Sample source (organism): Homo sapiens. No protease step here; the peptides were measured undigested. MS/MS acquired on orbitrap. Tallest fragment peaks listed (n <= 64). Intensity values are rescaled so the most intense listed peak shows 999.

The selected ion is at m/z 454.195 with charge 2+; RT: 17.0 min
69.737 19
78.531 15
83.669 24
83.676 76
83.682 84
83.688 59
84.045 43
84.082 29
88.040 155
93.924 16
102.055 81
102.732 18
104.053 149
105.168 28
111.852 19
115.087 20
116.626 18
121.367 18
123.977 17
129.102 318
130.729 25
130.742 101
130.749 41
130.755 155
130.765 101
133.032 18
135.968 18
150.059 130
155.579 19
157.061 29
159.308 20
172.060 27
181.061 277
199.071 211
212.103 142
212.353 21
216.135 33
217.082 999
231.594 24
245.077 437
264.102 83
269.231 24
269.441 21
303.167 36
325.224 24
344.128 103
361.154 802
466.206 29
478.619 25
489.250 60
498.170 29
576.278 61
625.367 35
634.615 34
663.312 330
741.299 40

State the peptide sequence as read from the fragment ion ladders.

The uncharged mass of the precursor at m/z 454.195 (2+) is 906.375 Da.

From the C-terminus, the y series, with water plus one proton (19.018) as its origin:
y1 150.059: +131.041 = M
y2 264.102: +114.043 = N
y3 361.154: +97.052 = P
y4 489.250: +128.096 = K
y5 576.278: +87.028 = S
y6 663.312: +87.034 = S
From: last y ion; to: whole peptide (MH+); difference: 244.07 = perhaps D + E, or M(+15.99) + P (order unknown)

What the steps support is {244.07}SSKPNM; they leave the rest open.

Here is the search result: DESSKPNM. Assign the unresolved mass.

DE weighs 244.070, for the gap of 244.07.
The whole peptide comes to 906.375 Da, against 906.375 measured.

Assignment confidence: 99%
Ion assignments:
217.082  a2
361.154  y3
245.077  b2
663.312  y6
88.040  a1
104.053  immonium M
212.103  int PN
150.059  y1
344.128  y3-NH3
264.102  y2
102.055  immonium E
576.278  y5
489.250  y4
84.045  immonium E-H2O
741.299  b7-NH3
303.167  int SSK
216.135  int SK
84.082  immonium K-NH3